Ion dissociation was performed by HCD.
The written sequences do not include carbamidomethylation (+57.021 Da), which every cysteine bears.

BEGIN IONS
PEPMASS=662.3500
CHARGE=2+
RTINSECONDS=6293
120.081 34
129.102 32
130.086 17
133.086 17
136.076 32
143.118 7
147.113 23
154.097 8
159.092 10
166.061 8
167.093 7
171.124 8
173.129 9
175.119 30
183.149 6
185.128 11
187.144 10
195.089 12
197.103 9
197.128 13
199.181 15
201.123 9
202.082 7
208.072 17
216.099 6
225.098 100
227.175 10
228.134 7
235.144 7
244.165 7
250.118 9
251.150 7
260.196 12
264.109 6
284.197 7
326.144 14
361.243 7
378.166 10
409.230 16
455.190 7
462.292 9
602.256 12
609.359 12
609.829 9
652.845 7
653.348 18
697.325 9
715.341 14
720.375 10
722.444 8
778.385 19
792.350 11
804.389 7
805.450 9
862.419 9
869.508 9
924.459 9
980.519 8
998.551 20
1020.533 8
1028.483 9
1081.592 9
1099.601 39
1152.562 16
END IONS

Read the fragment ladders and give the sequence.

From precursor m/z 662.3500 and charge 2+, the neutral mass comes to 1322.685 Da.

y series read C-terminus first; origin at water plus a proton (19.018):
y1 147.113: +128.095 = K
y2 260.196: +113.083 = L/I
y3 361.243: +101.047 = T
y4 462.292: +101.049 = T
y5 609.359: +147.067 = F
y6 722.444: +113.085 = L/I
y7 869.508: +147.064 = F
y8 998.551: +129.043 = E
y9 1099.601: +101.050 = T
Last y -> MH+ (whole peptide): 224.09 = a gap that could be H + S

Series: b; read from: N-terminus; start: a proton (1.007):
b2 225.098: +224.091 = a gap that could be H + S
b3 326.144: +101.046 = T
b4 455.190: +129.046 = E
b5 602.256: +147.066 = F
b6 715.341: +113.085 = L/I

Putting the steps together: [224.091]TEFLFTTLK. This is not a full sequence. L is written for L/I.

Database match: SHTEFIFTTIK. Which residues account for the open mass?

224.091 = SH (calculated 224.091)
The peptide's calculated mass is 1322.687 Da.

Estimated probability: 0.99
Assignments: 120.08: immonium F; 129.10: y1-18; 130.09: y1-17; 147.11: y1; 197.10: a2; 225.10: b2; 260.20: y2; 326.14: b3; 361.24: y3; 378.17: int. TEF; 455.19: b4; 462.29: y4; 602.26: b5; 609.36: y5; 609.83: y10-18^2; 653.35: prec-18^2; 697.33: b6-18; 715.34: b6; 722.44: y6; 869.51: y7; 998.55: y8; 1081.59: y9-18; 1099.60: y9